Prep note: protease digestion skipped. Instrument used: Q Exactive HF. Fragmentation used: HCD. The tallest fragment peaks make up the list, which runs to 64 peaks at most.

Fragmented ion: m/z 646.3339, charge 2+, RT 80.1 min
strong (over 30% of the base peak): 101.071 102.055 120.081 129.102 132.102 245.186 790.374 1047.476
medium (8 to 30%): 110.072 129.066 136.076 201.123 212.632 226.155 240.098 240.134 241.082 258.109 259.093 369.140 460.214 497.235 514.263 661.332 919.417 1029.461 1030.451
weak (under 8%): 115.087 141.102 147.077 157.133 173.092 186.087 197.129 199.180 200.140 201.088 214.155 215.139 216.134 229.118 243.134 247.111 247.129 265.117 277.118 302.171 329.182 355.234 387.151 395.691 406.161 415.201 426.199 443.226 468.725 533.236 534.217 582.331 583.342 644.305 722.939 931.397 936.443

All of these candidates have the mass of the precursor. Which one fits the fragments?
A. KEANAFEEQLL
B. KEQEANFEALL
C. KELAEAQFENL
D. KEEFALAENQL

Answer: A (KEANAFEEQLL). Matched b and y ion counts: 11 for A, 3 for B, 1 for C and 1 for D.

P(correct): 99%
Fragment ions:
imm. Q: 101.07
imm. E: 102.06
imm. F: 120.08
y1: 132.10
EA-CO internal: 173.09
AN internal: 186.09
EA internal: 201.09
EQ-H2O internal: 240.10
b2-H2O: 240.13
EE-H2O internal: 241.08
y2: 245.19
EQ internal: 258.11
EE internal: 259.09
FE internal: 277.12
b3: 329.18
y3-H2O: 355.23
EEQ-H2O internal: 369.14
EEQ internal: 387.15
b7^2: 395.69
FEE internal: 406.16
b4-NH3: 426.20
b4: 443.23
b8^2: 460.21
b5-NH3: 497.24
b5: 514.26
FEEQ internal: 534.22
b6-NH3: 644.31
b6: 661.33
b7: 790.37
b8: 919.42
b9-H2O: 1029.46
b9-NH3: 1030.45
b9: 1047.48